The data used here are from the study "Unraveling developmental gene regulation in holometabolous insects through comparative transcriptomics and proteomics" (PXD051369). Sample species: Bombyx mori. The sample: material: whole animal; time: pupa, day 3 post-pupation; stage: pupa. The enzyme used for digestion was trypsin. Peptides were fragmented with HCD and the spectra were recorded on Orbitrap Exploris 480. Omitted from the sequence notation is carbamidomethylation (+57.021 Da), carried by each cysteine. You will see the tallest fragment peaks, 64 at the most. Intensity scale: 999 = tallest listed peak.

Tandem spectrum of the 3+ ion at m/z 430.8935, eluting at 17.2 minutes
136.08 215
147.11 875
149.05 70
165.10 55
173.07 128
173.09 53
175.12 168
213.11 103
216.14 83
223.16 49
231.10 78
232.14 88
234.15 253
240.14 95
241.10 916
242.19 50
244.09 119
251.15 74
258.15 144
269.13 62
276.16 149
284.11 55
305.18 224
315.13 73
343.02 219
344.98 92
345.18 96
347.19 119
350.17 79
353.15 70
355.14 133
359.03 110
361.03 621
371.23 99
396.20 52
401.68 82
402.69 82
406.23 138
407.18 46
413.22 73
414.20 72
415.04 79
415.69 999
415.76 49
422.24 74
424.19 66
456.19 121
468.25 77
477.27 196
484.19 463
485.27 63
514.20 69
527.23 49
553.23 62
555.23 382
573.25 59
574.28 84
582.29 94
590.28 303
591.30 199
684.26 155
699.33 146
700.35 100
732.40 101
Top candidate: KLENNTNATASK
Probability: 99%
Mods: none
Elemental formula: C52H91N17O21
Error: +0.9 ppm
Share of listed intensity explained: 22%
Organism: Bombyx mori
Measured neutral mass: 1289.659 Da
Residues the ladder does not order: K1-L2, N5-N7
Annotated peaks:
147.11: y1
216.14: y2-H2O
234.15: y2
242.19: b2
305.18: y3
371.23: b3
406.23: y4
468.25: b4-NH3
477.27: y5
485.27: b4
574.28: y6-NH3
582.29: b5-NH3